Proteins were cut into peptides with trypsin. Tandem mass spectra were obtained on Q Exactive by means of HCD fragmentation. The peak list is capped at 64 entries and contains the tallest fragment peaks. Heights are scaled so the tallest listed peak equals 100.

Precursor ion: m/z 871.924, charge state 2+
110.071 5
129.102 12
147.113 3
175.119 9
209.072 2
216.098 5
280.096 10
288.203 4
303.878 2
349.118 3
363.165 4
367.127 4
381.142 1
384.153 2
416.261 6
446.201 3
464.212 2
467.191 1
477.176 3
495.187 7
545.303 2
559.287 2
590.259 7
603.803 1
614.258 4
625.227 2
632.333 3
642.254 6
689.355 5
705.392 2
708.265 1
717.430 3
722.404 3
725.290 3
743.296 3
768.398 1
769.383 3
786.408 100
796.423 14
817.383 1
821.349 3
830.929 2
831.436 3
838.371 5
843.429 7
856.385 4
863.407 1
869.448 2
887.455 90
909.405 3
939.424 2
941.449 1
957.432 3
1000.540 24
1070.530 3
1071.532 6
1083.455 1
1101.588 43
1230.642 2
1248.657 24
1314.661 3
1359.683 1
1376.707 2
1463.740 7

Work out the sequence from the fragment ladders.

Charge 2+ and m/z 871.924 put the neutral mass of the precursor at 1741.833 Da.

y-ion ladder, read starting at the C-terminus, from H2O plus a proton (19.018):
y1 175.119: +156.101 = R
y2 288.203: +113.084 = L/I
y3 416.261: +128.058 = Q
y4 545.303: +129.042 = E
y5 632.333: +87.030 = S
y6 689.355: +57.022 = G
y7 786.408: +97.053 = P
y8 887.455: +101.047 = T
y9 1000.540: +113.085 = L/I
y10 1101.588: +101.048 = T
y11 1248.657: +147.069 = F
y12 1376.707: +128.050 = Q
y13 1463.740: +87.033 = S
How far from the last y ion to MH+? 279.10 = residues not identified by this step

b series, read from the N-terminus, starting from a proton (1.007):
b 280.096: +279.089 = residues not identified by this step
b 367.127: +87.031 = S
b 495.187: +128.060 = Q
b 642.254: +147.067 = F
b 743.296: +101.042 = T
b 856.385: +113.089 = L/I
b 957.432: +101.047 = T

Combined: {279.089}SQFTLTPGSEQLR. These steps give only the mass of each gap. L = Leu or Ile.

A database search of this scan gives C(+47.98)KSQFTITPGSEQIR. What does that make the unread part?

279.089 = C(+47.98)K (calculated 279.089)
Whole peptide: calculated 1741.830 Da, measured 1741.833.

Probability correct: 0.90
Fragment matches: {"y1": 175.12, "SQ internal": 216.10, "b2": 280.10, "y2": 288.20, "b3-H2O": 349.12, "SQF internal": 363.17, "b3": 367.13, "y3": 416.26, "SQFT internal": 464.21, "a4": 467.19, "b4-H2O": 477.18, "b4": 495.19, "y4": 545.30, "a5": 614.26, "b5-NH3": 625.23, "y5": 632.33, "b5": 642.25, "y6": 689.36, "b6-H2O": 725.29, "b6": 743.30, "y7-H2O": 768.40, "y7-NH3": 769.38, "y7": 786.41, "y14^2+": 796.42, "b7-H2O": 838.37, "b7": 856.39, "precursor-NH3^2+": 863.41, "y8-H2O": 869.45, "y8": 887.46, "b8-H2O": 939.42, "b8": 957.43, "y9": 1000.54, "y10": 1101.59, "y11-H2O": 1230.64, "y11": 1248.66, "y12-NH3": 1359.68, "y12": 1376.71, "y13": 1463.74}